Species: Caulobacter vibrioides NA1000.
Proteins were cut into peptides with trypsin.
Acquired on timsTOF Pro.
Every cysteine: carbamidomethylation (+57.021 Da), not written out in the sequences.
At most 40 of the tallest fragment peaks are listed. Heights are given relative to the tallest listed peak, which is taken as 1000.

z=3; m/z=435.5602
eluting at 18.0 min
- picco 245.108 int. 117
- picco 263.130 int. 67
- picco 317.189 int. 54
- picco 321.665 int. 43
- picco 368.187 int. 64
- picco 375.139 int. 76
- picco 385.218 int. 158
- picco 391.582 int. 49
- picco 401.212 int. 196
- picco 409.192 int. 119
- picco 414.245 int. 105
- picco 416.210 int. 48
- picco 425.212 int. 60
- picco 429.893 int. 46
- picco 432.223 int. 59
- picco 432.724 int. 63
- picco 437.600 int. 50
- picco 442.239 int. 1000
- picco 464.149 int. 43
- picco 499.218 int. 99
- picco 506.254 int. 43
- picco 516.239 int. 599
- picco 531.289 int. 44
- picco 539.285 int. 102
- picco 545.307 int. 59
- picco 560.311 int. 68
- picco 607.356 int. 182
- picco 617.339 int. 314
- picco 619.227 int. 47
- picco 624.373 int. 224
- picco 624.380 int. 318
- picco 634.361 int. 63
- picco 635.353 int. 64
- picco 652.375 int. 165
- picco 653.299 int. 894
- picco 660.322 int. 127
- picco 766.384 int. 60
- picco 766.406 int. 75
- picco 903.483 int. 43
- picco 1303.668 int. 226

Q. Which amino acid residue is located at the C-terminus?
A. The residue is glutamate (E).

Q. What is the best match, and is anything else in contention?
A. RIDGPLHDRPE [0.99]

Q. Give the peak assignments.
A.
385.218 → b3
401.212 → y3
409.192 → int. HDR
414.245 → a4
425.212 → b4-NH3
432.223 → y7²⁺
432.724 → y7²⁺ isotope
442.239 → b4
499.218 → y4-NH3
516.239 → y4
624.380 → a6
634.361 → b6-H2O
635.353 → b6-NH3
652.375 → b6
653.299 → y5
766.384 → y6

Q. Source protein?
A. Host cell attachment protein (CCNA_02604, A0A0H3CAZ2), residues 24 to 34.

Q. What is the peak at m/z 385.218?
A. The ion at m/z 385.218 is b3, corresponding to the first 3 residues (RID), charge 1+.

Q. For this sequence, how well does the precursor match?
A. The m/z calculates to 435.5617, so the error is -3.5 ppm.